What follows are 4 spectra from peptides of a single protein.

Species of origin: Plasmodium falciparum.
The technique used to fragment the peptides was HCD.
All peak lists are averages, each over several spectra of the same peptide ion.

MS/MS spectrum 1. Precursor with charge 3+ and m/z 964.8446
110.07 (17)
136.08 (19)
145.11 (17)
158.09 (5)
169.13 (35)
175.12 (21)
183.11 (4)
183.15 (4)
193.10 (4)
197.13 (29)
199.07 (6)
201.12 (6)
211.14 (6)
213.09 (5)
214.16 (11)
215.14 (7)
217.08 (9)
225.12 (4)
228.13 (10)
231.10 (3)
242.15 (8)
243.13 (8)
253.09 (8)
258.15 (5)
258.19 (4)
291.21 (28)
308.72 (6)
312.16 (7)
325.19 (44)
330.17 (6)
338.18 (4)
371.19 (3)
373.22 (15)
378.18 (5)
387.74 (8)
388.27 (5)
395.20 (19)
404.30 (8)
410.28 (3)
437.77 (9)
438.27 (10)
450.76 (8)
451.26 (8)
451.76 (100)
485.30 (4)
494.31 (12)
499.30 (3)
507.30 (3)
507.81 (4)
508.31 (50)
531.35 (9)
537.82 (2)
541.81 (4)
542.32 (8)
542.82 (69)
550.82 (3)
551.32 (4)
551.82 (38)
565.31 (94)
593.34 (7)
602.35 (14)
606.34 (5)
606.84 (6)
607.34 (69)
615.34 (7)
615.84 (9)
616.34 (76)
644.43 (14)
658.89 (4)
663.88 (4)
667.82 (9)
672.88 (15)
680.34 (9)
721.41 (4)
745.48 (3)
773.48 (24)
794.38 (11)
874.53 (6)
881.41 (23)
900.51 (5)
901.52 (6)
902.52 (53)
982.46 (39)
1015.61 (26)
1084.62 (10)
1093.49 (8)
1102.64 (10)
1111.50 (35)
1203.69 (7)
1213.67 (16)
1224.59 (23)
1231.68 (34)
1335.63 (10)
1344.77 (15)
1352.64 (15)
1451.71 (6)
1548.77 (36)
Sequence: [iTRAQ4plex]-K[iTRAQ4plex]NLEEISEIPVQLETSNDGIGYR (confidence 0.99)
Explained peaks: y1 (175.12), y2 (338.18), y3 (395.20), y5 (565.31), y6 (680.34), y7 (794.38), y8 (881.41), y9 (982.46), y10 (1111.50), y11 (1224.59), y12 (1352.64), y13 (1451.71), y14 (1548.77), b2 (531.35), b3 (644.43), b4 (773.48), b5 (902.52), b5²⁺ (451.76), b6 (1015.61), b7 (1102.64), b7²⁺ (551.82), b8 (1231.68), b8²⁺ (616.34), b9 (1344.77), b9²⁺ (672.88), b10²⁺ (721.41), y1-NH3 (158.09), y3-NH3 (378.18), y10-H2O (1093.49), y12-NH3 (1335.63), y12-H2O²⁺ (667.82), b6-H2O²⁺ (499.30), b7-H2O (1084.62), b7-H2O²⁺ (542.82), b8-H2O (1213.67), b8-H2O²⁺ (607.34), b9-H2O²⁺ (663.88), a4 (745.48), a5 (874.53), a8 (1203.69), internal PV-CO (169.13), internal IS-H2O (183.11), internal IP-CO (183.15), internal PV (197.13), internal SE-H2O (199.07), internal IS (201.12), internal IP (211.14), internal ET-H2O (213.09), internal QL-CO (214.16), internal LE-CO (215.14), internal SE (217.08), internal LE-H2O (225.12), internal NL (228.13), internal ET (231.10), internal QL (242.15), internal LE (243.13), internal EIS-H2O (312.16), internal PVQ (325.19), internal EIS (330.17), internal QLE (371.19), internal IPVQ (438.27), Y immonium (136.08), intact tag (145.11)

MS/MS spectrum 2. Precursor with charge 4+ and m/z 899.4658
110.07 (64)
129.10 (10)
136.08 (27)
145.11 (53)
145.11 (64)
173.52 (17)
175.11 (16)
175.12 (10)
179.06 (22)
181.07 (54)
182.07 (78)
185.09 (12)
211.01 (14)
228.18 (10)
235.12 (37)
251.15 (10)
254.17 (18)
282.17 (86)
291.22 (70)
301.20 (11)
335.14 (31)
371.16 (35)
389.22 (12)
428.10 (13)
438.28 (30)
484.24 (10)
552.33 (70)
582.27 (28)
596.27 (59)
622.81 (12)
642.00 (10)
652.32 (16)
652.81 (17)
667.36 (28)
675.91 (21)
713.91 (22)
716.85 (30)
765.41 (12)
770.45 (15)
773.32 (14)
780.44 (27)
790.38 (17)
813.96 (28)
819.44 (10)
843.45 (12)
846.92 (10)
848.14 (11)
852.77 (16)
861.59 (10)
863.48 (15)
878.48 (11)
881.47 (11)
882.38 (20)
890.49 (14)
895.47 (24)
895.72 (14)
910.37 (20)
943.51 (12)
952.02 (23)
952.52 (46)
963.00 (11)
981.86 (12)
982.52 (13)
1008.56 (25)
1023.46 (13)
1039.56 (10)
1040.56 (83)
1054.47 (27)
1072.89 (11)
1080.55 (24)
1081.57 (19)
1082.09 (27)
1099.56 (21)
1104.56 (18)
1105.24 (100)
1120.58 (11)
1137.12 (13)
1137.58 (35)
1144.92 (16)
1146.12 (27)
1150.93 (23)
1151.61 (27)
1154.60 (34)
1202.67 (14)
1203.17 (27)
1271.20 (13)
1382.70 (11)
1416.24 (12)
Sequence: [iTRAQ4plex]-HPSADLC[Carbamidomethyl]EHLQFLFESLK[iTRAQ4plex]NPYLDNFK[iTRAQ4plex] (confidence 0.99)
Explained peaks: y1 (291.22), y2 (438.28), y3 (552.33), y4 (667.36), y5 (780.44), y6 (943.51), y7 (1040.56), y8 (1154.60), y9²⁺ (713.91), y10²⁺ (770.45), y11²⁺ (813.96), y12²⁺ (878.48), y13²⁺ (952.02), y14²⁺ (1008.56), y15²⁺ (1082.09), y16²⁺ (1146.12), y17²⁺ (1202.67), y18²⁺ (1271.20), y21³⁺ (981.86), y24³⁺ (1072.89), y25³⁺ (1105.24), b1 (282.17), b5 (652.32), b6 (765.41), b8 (1054.47), b9²⁺ (596.27), b10²⁺ (652.81), b11²⁺ (716.85), b12²⁺ (790.38), b13²⁺ (846.92), y8-NH3 (1137.58), y16-H2O²⁺ (1137.12), a1 (254.17), internal PS (185.09), internal HL (251.15), internal PSAD (371.16), internal LQF (389.22), internal PSADL (484.24), H immonium (110.07), Y immonium (136.08), intact tag (145.11), y13²⁺ iso1 (952.52), y17²⁺ iso1 (1203.17)

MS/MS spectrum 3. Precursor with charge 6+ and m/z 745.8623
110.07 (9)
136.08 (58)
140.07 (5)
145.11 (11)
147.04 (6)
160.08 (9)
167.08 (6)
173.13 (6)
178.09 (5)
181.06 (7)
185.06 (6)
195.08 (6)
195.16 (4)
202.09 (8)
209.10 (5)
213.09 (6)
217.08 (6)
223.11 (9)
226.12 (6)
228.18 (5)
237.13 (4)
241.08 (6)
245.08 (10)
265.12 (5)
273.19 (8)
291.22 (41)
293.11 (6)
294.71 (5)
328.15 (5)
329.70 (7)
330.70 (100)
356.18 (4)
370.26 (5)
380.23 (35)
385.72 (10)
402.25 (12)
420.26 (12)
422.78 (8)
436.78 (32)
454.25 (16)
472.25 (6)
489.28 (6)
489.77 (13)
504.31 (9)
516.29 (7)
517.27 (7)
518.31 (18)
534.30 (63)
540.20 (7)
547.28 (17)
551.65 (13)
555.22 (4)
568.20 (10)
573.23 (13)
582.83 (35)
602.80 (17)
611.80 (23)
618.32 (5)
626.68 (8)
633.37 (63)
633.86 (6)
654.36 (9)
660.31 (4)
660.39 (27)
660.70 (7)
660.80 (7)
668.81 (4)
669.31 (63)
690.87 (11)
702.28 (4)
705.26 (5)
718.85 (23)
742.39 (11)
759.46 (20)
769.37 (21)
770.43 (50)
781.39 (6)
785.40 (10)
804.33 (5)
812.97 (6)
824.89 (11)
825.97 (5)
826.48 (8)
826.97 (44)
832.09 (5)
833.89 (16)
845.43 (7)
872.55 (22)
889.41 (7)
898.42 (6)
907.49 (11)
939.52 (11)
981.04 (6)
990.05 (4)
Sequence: [iTRAQ4plex]-K[iTRAQ4plex]QDVLYETDK[iTRAQ4plex]PQTMDEASYEETVDEDAHHVNEK[iTRAQ4plex] (confidence 0.99)
Explained peaks: y1 (291.22), y2 (420.26), y3 (534.30), y4 (633.37), y5 (770.43), y5²⁺ (385.72), y6 (907.49), y6²⁺ (454.25), y7²⁺ (489.77), y8²⁺ (547.28), y9²⁺ (611.80), y10²⁺ (669.31), y11²⁺ (718.85), y12²⁺ (769.37), y13²⁺ (833.89), y14²⁺ (898.42), b2²⁺ (273.19), b3 (660.39), b3²⁺ (330.70), b4 (759.46), b4²⁺ (380.23), b5 (872.55), b5²⁺ (436.78), b6²⁺ (518.31), b7²⁺ (582.83), b9²⁺ (690.87), b10²⁺ (826.97), b10³⁺ (551.65), b12²⁺ (939.52), b12³⁺ (626.68), b13²⁺ (990.05), b15³⁺ (742.39), b16³⁺ (785.40), y2-H2O (402.25), y3-H2O (516.29), y3-NH3 (517.27), y9-H2O²⁺ (602.80), y10-H2O²⁺ (660.31), y10-NH3²⁺ (660.80), y13-H2O²⁺ (824.89), y14-H2O²⁺ (889.41), b13-H2O²⁺ (981.04), internal AH (209.10), internal TD (217.08), internal PQ (226.12), internal HV (237.13), internal DE (245.08), internal YE-CO (265.12), internal YE (293.11), internal K[iTRAQ4plex]P (370.26), internal TDK[iTRAQ4plex] (489.28), internal PQTMD (573.23), internal ETDK[iTRAQ4plex] (618.32), internal PQTMDE (702.28), H immonium (110.07), Y immonium (136.08), intact tag (145.11)

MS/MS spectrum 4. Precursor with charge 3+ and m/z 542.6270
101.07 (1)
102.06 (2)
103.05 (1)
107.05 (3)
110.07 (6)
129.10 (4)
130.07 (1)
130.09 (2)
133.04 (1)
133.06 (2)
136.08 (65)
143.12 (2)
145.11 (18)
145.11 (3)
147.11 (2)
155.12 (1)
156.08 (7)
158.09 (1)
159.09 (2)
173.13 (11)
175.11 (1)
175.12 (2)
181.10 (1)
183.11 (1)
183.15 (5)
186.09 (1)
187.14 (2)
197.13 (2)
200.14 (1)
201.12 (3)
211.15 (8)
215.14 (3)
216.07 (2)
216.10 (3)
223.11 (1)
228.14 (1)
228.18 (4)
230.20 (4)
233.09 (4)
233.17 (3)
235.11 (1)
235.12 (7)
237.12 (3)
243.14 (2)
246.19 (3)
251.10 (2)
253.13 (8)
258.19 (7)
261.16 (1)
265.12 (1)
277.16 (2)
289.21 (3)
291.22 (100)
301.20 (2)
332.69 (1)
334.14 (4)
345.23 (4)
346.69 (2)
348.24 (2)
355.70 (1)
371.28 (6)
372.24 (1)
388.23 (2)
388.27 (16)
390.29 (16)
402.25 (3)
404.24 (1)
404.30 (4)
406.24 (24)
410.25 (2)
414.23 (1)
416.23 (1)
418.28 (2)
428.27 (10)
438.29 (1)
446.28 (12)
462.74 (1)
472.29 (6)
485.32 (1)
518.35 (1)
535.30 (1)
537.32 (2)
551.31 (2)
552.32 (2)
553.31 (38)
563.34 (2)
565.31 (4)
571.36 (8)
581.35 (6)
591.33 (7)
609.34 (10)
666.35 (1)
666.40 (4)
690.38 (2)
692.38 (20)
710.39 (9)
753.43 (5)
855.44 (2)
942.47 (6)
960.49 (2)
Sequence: [iTRAQ4plex]-LSTYTYSIFDK[iTRAQ4plex] (confidence 0.99)
Explained peaks: y1 (291.22), y2 (406.24), y3 (553.31), y3²⁺ (277.16), y4 (666.40), y5 (753.43), b1 (258.19), b2 (345.23), b3 (446.28), b4 (609.34), b5 (710.39), b7 (960.49), y2-H2O (388.23), y3-H2O (535.30), b3-H2O (428.27), b4-H2O (591.33), b5-H2O (692.38), b6-H2O (855.44), b7-H2O (942.47), a1 (230.20), a3 (418.28), a4 (581.35), internal SI-CO (173.13), internal SI-H2O (183.11), internal SI (201.12), internal YS-CO (223.11), internal YS-H2O (233.09), internal IF-CO (233.17), internal TY-CO (237.12), internal YS (251.10), internal IF (261.16), internal TY (265.12), Y immonium (136.08), intact tag (145.11)

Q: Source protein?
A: High molecular weight rhoptry protein 3 (RhopH3, Q8I395).

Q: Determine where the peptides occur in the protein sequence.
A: HPSADLCEHLQFLFESLKNPYLDNFK (270-295), LSTYTYSIFDK (370-380), KNLEEISEIPVQLETSNDGIGYR (696-718), KQDVLYETDKPQTMDEASYEETVDEDAHHVNEK (719-751).

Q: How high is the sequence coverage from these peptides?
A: 10% (93 of 897 residues).